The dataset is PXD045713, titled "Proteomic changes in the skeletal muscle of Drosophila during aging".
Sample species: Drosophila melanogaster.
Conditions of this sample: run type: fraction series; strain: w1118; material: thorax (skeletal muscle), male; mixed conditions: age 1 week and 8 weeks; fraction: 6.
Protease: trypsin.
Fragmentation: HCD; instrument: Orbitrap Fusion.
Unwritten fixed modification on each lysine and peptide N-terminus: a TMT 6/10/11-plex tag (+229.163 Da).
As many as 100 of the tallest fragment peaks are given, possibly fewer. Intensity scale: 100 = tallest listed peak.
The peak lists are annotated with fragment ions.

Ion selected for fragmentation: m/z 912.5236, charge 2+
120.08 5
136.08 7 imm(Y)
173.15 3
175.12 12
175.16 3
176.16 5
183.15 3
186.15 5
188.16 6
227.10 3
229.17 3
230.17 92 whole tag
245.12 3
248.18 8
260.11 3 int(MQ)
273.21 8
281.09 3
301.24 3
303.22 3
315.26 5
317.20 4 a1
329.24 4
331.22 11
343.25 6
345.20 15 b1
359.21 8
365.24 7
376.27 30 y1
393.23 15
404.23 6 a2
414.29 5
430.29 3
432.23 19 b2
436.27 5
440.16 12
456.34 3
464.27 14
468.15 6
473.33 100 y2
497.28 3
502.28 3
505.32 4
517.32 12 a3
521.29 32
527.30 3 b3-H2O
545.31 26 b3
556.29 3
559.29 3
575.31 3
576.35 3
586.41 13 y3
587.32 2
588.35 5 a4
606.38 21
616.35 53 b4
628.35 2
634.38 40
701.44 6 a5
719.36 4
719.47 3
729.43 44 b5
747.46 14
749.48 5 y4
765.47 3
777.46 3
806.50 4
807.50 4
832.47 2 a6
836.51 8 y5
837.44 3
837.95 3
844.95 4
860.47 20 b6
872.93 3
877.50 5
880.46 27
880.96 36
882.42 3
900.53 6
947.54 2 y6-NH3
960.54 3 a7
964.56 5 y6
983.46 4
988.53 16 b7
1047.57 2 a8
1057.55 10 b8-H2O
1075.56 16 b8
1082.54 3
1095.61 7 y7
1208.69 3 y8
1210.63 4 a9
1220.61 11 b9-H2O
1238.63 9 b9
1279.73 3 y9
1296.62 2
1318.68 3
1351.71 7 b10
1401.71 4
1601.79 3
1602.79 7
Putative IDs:
#1 DSLALMQSYLPK [secure, 99%]
Mods: only the fixed ones
Elemental formula: C77[13C]8H140N16[15N]2O23S
Monoisotopic mass: 1823.0269 Da
Matched intensity: 56%
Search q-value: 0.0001
Observed mass: 1823.033 Da